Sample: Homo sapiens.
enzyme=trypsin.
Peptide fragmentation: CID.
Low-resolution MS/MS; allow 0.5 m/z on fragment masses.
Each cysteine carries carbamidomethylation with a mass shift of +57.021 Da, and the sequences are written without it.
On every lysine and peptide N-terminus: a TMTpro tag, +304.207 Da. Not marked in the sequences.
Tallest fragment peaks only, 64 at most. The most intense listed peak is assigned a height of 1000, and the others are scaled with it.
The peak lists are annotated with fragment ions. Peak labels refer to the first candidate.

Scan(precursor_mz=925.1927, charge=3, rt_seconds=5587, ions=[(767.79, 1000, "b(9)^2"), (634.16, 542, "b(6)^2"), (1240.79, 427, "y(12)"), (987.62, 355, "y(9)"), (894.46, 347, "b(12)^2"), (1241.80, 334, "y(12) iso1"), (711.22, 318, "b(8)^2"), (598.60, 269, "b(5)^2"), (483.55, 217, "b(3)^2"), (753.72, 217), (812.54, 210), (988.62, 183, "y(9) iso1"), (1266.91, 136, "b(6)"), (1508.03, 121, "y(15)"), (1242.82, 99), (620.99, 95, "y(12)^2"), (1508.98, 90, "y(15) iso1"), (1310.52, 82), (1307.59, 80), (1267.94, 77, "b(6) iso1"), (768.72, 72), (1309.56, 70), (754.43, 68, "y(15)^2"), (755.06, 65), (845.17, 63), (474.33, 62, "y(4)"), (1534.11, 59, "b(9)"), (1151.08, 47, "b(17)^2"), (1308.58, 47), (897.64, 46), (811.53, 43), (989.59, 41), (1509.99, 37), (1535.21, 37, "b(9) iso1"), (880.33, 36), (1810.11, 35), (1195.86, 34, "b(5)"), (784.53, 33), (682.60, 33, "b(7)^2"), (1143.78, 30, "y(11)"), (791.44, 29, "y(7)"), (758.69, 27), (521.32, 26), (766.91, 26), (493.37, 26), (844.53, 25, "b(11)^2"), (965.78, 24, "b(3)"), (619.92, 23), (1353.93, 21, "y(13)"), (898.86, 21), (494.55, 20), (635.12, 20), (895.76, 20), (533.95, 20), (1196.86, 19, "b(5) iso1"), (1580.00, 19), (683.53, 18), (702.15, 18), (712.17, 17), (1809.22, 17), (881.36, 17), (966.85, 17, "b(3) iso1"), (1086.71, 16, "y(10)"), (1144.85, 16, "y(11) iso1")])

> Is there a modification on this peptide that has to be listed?
No, none to report.

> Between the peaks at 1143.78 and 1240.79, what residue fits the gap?
gap=97.01; residue=proline (P); residue mass=97.05

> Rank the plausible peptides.
1) KIDTEAPGLPGVPVTTDAMPR, firm, 99%

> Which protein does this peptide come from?
Uncharacterized protein C15orf39 (C15orf39, Q6ZRI6), residues 620 to 640.

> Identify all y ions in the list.
y4, y7, y9, y10, y11, y12, y13 and y15.

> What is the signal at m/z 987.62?
The peak at m/z 987.62 is assigned to y(9), which represents the last 9 residues (PVTTDAMPR), charge 1+.